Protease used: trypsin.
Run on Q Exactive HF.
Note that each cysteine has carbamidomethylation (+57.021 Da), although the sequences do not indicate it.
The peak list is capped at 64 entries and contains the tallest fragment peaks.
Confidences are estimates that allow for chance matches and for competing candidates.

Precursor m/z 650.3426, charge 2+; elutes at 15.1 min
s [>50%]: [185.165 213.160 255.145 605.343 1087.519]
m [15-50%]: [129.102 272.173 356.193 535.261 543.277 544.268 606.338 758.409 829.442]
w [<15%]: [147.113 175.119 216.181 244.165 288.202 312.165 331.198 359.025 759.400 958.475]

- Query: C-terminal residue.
  Residue: lysine (K).

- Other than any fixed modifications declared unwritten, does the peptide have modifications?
  Negative.

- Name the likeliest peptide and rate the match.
  LVEEASKPDSPK - very high

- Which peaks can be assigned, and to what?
  129.102 -> y1-H2O, 147.113 -> y1, 185.165 -> a2, 213.160 -> b2, 244.165 -> y2, 331.198 -> y3, 535.261 -> y10-H2O 2+, 543.277 -> y5, 544.268 -> y10 2+, 758.409 -> y7, 829.442 -> y8, 958.475 -> y9, 1087.519 -> y10

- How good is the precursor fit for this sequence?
  The expected m/z is 650.3432, making the error -0.9 ppm.